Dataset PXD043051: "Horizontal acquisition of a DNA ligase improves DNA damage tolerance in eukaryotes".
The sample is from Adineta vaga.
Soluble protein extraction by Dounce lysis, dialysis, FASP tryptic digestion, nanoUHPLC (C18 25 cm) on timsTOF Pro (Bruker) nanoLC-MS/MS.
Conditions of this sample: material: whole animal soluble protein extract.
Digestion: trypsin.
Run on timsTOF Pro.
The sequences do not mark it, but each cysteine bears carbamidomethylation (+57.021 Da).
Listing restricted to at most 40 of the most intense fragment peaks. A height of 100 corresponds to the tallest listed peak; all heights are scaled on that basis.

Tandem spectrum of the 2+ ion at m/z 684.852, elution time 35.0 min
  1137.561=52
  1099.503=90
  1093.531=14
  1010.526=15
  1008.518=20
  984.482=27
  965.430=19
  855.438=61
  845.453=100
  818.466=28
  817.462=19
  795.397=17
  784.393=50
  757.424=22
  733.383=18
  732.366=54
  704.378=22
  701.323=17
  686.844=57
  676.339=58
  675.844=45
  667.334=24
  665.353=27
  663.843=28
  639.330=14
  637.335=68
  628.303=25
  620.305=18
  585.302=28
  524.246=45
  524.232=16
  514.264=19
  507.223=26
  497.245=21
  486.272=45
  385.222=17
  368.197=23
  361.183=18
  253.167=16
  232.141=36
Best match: LRDEAFIYEGR
Posterior probability: 99%
PTMs: none | Molecular formula: C61H93N17O19 | Calculated monoisotopic mass: 1367.6834 Da | Intensity explained: 74% | Bonds covered: 9 of 10 | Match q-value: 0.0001 | Protein match: Alpha/beta hydrolase fold-3 domain-containing protein (EDS130_LOCUS9863, A0A813ZQ34) | Measured neutral mass: 1367.689 Da | Residues whose order the peaks leave open: G10-R11
Ions assigned: [(232.141, "y2 +GR"), (361.183, "y3 +E"), (524.246, "y4 +Y"), (637.335, "y5 +I"), (784.393, "y6 +F"), (855.438, "y7 +A"), (984.482, "y8 +E"), (1099.503, "y9 +D"), (628.303, "y10++ +R"), (385.222, "b3 +LRD"), (514.264, "b4 +E"), (585.302, "b5 +A"), (732.366, "b6 +F"), (845.453, "b7 +I"), (1008.518, "b8 +Y"), (1137.561, "b9 +E"), (507.223, "y4-NH3"), (620.305, "y5-NH3"), (253.167, "b2-NH3"), (368.197, "b3-NH3"), (486.272, "a4"), (704.378, "a6"), (817.462, "a7"), (675.844, "prec-H2O++"), (676.339, "prec-NH3++")]